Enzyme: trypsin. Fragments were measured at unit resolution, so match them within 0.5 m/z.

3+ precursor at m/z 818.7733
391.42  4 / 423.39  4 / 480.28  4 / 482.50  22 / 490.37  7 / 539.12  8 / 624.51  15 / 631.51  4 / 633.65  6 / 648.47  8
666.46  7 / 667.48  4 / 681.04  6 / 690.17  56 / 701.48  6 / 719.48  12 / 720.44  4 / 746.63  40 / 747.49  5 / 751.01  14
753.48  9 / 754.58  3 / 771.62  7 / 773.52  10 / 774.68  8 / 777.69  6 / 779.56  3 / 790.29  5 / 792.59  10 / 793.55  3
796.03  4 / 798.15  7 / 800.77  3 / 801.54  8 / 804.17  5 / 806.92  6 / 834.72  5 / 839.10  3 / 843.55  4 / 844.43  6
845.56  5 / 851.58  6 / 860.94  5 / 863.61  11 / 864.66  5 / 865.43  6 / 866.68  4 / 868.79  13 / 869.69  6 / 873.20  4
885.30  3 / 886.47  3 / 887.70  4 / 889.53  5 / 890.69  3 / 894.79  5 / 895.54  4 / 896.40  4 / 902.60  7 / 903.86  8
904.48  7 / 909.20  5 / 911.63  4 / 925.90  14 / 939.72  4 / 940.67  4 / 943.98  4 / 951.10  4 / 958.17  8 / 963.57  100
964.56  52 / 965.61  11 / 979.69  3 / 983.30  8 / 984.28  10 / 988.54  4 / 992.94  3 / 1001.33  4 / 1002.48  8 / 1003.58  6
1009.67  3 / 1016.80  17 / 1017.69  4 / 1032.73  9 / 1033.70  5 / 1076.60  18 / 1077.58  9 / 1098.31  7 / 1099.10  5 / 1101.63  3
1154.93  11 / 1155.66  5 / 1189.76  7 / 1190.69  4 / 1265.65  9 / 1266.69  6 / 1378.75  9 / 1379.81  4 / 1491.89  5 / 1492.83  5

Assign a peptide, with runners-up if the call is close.
SFGVVSAAPFGSSAILPISWGYIK 0.99

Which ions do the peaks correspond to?
y8 or b10 963.57
b15++ 690.17
y14++ or b16++ 746.63
y8++ or b10++ 482.50
y9 1076.60
b21++ 1016.80
b14-H2O++ 624.51
y16++ 868.79
b8 719.48
b23++ 1154.93
y9 isotope 1077.58
b14 1265.65
y6 753.48
y20++ 1032.73
b15 1378.75
b11-H2O 1002.48
b5 490.37
y10 1189.76
y5 666.46
b14 isotope 1266.69
b11-H2O isotope 1003.58
y4 480.28
y18++ 939.72
y10 isotope 1190.69
b15 isotope 1379.81
y5 isotope 667.48
y3 423.39
b8 isotope 720.44
y6 isotope 754.58

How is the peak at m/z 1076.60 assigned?
m/z 1076.60 is y9: the last 9 residues (LPISWGYIK), charge 1+.

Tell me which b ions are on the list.
b5, b8, b14, b15, b21 and b23.